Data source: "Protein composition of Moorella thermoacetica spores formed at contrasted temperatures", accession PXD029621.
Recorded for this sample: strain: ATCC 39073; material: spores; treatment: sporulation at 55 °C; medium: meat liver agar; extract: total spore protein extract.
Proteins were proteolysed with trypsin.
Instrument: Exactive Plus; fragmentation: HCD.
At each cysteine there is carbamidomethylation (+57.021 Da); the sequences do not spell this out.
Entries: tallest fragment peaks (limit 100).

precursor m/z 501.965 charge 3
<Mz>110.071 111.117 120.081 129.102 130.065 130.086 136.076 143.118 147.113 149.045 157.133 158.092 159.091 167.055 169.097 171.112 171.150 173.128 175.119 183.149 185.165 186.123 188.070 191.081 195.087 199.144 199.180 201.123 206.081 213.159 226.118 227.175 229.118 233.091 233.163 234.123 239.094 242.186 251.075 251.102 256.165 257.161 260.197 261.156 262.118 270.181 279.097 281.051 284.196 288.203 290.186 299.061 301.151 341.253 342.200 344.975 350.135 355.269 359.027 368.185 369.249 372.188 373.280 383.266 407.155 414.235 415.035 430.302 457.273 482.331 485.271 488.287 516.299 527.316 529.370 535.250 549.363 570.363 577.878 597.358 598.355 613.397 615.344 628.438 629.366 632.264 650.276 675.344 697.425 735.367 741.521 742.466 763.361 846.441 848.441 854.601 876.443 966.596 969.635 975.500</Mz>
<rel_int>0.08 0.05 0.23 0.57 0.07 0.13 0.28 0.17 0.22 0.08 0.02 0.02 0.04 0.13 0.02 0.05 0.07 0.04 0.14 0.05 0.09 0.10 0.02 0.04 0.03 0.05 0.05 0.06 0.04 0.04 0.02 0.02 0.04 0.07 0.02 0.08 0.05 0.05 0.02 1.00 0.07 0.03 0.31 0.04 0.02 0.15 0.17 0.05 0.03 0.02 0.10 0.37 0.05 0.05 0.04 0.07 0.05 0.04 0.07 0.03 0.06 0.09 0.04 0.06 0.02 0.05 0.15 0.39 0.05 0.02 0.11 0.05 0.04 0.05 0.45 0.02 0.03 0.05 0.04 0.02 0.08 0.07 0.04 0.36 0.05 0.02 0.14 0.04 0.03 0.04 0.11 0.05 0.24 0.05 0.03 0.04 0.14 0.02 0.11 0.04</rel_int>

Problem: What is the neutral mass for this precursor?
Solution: 1502.873 Da, the result of (m/z minus 1.00728) times 3.

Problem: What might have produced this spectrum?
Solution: DYAGKDLLVVGILK
Probability correct: 0.99
Lower-ranked matches: none

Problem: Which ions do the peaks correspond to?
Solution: {"251.10": "a2", "129.10": "y1-H2O", "529.37": "y5", "430.30": "y4", "628.44": "y6", "260.20": "y2", "136.08": "immonium Y", "763.36": "b7", "147.11": "y1", "279.10": "b2", "143.12": "int GI-CO", "270.18": "int VGI", "876.44": "b8", "650.28": "b6", "130.09": "y1-NH3", "741.52": "y7", "969.64": "y9", "186.12": "int GK", "185.17": "int LV-CO", "372.19": "int AGKD", "613.40": "y12^2", "256.17": "int VVG", "171.15": "int VV-CO", "369.25": "int LVVG", "383.27": "int VGIL", "201.12": "int DL-CO", "171.11": "int GI", "414.24": "int GKDL", "301.15": "int GKD", "242.19": "y2-H2O", "199.14": "int VV", "199.18": "int LL-CO", "350.14": "b3", "342.20": "int DLL", "577.88": "y11^2", "735.37": "a7", "229.12": "int DL", "355.27": "y3-H2O", "373.28": "y3", "854.60": "y8", "213.16": "int LV", "257.16": "int AGK", "549.36": "y10^2", "284.20": "int GIL", "632.26": "b6-H2O", "227.18": "int LL", "535.25": "b5", "407.16": "b4"}

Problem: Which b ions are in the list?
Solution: b2, b3, b4, b5, b6, b7 and b8.

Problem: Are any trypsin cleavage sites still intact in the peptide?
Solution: No cut occurred after K5, so the count is 1.

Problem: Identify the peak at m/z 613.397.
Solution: The peak at m/z 613.397 comes from y12^2, that is, the last 12 residues (AGKDLLVVGILK), charge 2+.